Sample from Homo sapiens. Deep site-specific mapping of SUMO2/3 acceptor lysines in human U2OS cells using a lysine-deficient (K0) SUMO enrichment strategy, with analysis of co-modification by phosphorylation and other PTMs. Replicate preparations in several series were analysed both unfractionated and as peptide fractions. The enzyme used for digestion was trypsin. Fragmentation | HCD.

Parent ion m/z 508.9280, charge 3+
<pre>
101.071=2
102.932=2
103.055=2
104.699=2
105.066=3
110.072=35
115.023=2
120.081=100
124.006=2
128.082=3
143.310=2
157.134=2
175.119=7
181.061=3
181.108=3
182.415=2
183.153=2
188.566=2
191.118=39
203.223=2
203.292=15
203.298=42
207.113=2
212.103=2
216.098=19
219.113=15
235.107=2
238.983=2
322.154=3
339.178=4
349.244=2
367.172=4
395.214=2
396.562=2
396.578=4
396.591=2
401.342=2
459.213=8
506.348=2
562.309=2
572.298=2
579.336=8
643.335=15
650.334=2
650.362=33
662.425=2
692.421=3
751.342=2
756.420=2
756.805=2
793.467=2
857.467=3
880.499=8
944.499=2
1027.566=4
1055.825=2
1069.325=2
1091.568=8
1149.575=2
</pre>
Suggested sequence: AFSQFSTLALHM[Oxidation]R (prob. 0.99)
PTMs: oxidation on M12
Chemical formula: C68H105N19O19S
Calculated mass: 1523.7555 Da
Error: +4.4 ppm
Matched intensity: 65%
Cleavages seen: 10 of 12
Protein match: Zinc finger protein 260 (ZNF260, Q3ZCT1)
Residues: 368-380
Taxon: Homo sapiens
Neutral mass: 1523.762 Da
Residues whose order the peaks leave open: A1-F2, S3-Q4
Matched peaks: y1 +R = 175.119 | y2 +M[Oxidation] = 322.154 | y3 +H = 459.213 | y4 +L = 572.298 | y5 +A = 643.335 | y6 +L = 756.420 | y7 +T = 857.467 | y8 +S = 944.499 | y9 +F = 1091.568 | b2 +AF = 219.113 | y3-CH4SO = 395.214 | y5-CH4SO = 579.336 | y6-CH4SO = 692.421 | y7-CH4SO = 793.467 | y8-CH4SO = 880.499 | y9-CH4SO = 1027.566 | b7-H2O = 751.342 | a2 = 191.118 | internal FS-CO = 207.113 | internal SQ = 216.098 | internal FS = 235.107 | immonium Q = 101.071 | immonium H = 110.072 | immonium F = 120.081